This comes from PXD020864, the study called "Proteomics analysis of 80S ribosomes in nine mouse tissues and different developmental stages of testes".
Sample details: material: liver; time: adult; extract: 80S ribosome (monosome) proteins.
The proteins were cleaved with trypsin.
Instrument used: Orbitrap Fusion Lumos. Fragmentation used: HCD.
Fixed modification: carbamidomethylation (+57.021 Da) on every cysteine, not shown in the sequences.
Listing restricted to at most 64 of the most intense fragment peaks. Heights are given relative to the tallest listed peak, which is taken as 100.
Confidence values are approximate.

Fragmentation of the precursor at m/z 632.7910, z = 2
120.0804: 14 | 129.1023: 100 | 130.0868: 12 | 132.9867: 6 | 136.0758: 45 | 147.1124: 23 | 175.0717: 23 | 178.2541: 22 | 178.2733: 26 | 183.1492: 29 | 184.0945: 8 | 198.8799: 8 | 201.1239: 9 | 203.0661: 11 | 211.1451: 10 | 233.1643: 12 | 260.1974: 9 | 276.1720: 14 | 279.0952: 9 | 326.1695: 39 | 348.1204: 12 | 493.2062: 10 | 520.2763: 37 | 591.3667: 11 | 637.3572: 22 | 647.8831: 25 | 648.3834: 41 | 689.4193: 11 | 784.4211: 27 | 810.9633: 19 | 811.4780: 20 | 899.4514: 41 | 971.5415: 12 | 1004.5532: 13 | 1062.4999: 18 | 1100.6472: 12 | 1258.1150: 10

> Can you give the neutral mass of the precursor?
Take the m/z, subtract 1.00728, multiply what remains by 2, and you get 1263.567 Da.

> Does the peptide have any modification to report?
Modifications to report: none.

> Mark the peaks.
[(147.1124, "y1 +K"), (260.1974, "y2 +I"), (637.3572, "y5 +FTE"), (784.4211, "y6 +F"), (899.4514, "y7 +D"), (1062.4999, "y8 +Y"), (203.0661, "b2 +DS"), (129.1023, "y1-H2O"), (130.0868, "y1-NH3"), (348.1204, "b3-H2O"), (175.0717, "a2"), (120.0804, "F immonium"), (136.0758, "Y immonium")]

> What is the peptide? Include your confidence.
DSYDFFTEIK, near certain, 99%

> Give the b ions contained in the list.
b2.

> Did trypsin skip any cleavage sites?
It has none.